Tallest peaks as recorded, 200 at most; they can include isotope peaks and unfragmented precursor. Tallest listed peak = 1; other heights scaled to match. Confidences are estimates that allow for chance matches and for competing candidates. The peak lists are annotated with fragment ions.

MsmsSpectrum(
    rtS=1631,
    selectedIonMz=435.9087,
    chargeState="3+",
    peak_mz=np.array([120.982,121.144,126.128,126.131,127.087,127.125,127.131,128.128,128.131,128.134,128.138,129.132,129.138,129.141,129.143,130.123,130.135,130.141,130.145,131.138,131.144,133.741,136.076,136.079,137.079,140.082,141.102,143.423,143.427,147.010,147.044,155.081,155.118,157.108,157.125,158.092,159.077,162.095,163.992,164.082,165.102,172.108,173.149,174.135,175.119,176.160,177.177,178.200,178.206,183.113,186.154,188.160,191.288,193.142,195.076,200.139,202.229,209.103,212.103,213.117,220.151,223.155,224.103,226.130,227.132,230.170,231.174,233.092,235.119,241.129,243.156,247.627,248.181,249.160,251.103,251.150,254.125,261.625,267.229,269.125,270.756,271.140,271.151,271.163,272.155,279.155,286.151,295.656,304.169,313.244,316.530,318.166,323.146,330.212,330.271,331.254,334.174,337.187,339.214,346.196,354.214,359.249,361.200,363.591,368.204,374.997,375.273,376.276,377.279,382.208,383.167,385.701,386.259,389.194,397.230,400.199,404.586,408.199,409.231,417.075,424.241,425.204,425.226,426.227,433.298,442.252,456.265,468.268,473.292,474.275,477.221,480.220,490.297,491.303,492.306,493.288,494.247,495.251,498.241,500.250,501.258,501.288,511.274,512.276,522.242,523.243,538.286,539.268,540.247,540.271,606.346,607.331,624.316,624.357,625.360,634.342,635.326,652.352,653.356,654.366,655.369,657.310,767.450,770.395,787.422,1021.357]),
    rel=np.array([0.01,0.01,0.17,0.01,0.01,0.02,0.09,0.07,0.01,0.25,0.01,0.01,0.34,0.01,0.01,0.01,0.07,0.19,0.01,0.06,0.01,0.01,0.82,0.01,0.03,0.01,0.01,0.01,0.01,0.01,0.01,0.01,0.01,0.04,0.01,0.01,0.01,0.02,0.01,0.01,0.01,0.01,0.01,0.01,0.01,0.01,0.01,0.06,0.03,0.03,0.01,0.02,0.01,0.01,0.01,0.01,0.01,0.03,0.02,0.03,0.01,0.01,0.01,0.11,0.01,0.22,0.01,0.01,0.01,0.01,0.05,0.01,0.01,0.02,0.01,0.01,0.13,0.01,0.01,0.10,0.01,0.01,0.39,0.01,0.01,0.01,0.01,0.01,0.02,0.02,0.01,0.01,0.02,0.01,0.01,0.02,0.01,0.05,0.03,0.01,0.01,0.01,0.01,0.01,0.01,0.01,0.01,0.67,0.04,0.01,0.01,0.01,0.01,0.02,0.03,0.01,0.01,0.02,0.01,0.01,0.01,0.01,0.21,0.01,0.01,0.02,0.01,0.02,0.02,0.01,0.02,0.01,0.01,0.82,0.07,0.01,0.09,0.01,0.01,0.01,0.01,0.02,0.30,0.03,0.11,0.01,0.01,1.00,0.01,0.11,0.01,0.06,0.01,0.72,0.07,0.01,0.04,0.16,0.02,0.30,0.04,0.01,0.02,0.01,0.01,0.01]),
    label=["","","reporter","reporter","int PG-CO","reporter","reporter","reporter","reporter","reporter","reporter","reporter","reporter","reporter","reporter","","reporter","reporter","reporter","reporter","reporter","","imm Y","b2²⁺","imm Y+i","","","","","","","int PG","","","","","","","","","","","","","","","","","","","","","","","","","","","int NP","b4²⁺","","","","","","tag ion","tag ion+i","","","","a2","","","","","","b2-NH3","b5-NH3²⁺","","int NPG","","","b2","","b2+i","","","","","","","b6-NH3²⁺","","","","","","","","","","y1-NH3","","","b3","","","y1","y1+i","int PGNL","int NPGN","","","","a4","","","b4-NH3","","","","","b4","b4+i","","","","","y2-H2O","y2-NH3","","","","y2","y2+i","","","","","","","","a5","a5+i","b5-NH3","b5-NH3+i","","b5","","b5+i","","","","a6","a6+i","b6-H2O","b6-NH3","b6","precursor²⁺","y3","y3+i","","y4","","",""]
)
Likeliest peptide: RNPGNLYDK(+229.16) (confidence 0.99)
Modifications: a TMT 6/10/11-plex tag on K9 | Chemical formula: C54[13C]4H93N16[15N]O17 | Theoretical neutral mass: 1304.7040 Da | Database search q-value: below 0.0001 | Protein's organism: Mus musculus | Measured neutral mass: 1304.704 Da | Residues whose order the peaks leave open: R1-N2

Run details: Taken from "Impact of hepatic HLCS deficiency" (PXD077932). The sample is from Mus musculus. Enzyme used for proteolysis: trypsin. Setup: Orbitrap Fusion Lumos, HCD.